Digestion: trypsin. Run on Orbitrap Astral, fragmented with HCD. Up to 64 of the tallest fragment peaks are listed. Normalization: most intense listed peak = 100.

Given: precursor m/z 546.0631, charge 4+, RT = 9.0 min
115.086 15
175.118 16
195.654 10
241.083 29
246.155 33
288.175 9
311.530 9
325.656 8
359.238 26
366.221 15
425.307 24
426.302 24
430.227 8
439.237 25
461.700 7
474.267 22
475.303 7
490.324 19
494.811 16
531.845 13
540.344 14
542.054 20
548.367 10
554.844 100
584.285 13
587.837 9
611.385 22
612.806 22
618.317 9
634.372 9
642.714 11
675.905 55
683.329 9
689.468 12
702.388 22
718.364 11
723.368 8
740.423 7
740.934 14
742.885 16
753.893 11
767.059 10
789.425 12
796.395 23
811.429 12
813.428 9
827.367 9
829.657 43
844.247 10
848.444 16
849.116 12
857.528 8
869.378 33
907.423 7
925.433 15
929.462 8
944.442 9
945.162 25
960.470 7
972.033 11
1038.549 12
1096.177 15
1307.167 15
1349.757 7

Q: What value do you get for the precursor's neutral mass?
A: Take the m/z, subtract 1.00728, multiply what remains by 4, and you get 2180.223 Da.

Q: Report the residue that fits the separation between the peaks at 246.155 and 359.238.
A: Peak-to-peak difference 113.083; matches leucine or isoleucine (L/I), residue mass 113.084.

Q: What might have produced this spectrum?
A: (tmtpro)-LK(tmtpro)EELEEAR(cit)DIAR
Confidence: highly likely
Other contenders: nothing close

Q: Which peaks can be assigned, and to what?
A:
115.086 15 ?
175.118 16 y1
195.654 10 ?
241.083 29 ?
246.155 33 y2
288.175 9 ?
311.530 9 ?
325.656 8 ?
359.238 26 y3
366.221 15 ?
425.307 24 ?
426.302 24 ?
430.227 8 ?
439.237 25 ?
461.700 7 ?
474.267 22 y4
475.303 7 ?
490.324 19 b3^2
494.811 16 ?
531.845 13 ?
540.344 14 ?
542.054 20 ?
548.367 10 ?
554.844 100 b4^2
584.285 13 ?
587.837 9 ?
611.385 22 b5^2
612.806 22 ?
618.317 9 ?
634.372 9 ?
642.714 11 ?
675.905 55 b6^2
683.329 9 ?
689.468 12 ?
702.388 22 y6
718.364 11 ?
723.368 8 ?
740.423 7 b7^2
740.934 14 ?
742.885 16 ?
753.893 11 ?
767.059 10 ?
789.425 12 ?
796.395 23 ?
811.429 12 ?
813.428 9 ?
827.367 9 ?
829.657 43 ?
844.247 10 ?
848.444 16 ?
849.116 12 ?
857.528 8 ?
869.378 33 ?
907.423 7 ?
925.433 15 ?
929.462 8 ?
944.442 9 ?
945.162 25 ?
960.470 7 y8
972.033 11 ?
1038.549 12 ?
1096.177 15 ?
1307.167 15 ?
1349.757 7 ?

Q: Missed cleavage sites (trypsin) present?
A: The sequence shows 1: after K2.

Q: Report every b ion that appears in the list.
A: b3, b4, b5, b6 and b7.